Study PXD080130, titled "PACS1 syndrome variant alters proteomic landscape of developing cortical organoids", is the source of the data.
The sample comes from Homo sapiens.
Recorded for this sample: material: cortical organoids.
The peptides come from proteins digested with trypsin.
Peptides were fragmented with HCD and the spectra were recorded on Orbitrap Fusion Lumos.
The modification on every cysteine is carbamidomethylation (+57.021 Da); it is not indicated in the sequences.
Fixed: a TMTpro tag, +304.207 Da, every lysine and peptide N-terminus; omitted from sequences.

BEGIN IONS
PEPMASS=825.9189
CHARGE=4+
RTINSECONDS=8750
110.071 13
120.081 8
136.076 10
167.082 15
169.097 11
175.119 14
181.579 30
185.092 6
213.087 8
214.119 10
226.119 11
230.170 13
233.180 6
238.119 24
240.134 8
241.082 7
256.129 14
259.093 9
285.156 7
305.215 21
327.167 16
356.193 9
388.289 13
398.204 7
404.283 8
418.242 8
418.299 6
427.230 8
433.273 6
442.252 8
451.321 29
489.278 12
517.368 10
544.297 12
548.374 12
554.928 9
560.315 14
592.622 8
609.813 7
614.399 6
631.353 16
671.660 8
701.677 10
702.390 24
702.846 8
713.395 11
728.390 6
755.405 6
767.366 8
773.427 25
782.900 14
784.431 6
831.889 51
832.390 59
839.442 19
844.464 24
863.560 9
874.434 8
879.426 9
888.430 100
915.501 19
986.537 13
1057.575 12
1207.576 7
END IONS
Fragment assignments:
mz,ion
175.12,y1
418.24,y4
489.28,y5
560.32,y6
631.35,y7
702.39,y8
773.43,y9
844.46,y10
915.50,y11
986.54,y12
1057.58,y13
609.81,b5^2
702.85,b7^2
767.37,b8^2
831.89,b9^2
888.43,b10^2
863.56,b3-98
782.90,b9-98^2
839.44,b10-98^2
879.43,b10-18^2
167.08,internal PS-18
185.09,internal PS
214.12,internal AAA
238.12,internal PSA-18
241.08,internal EE-18
256.13,internal PSA
259.09,internal EE
285.16,internal AAAA
327.17,internal PSAA
398.20,internal PSAAA
305.22,whole tag
832.39,b9^2 M+1
Likeliest peptide: KGS[Phospho]PCGEEELPSAAAAAAAAAAAAAATAR - firm
Modified residues: phosphorylation on S3
Intensity explained: 65%
Bond coverage: 16 of 28
Taxon: Homo sapiens
Observed mass: 3299.646 Da
Residues the ladder does not order: K1-C5, G6-E7, P11-A16, A26-A28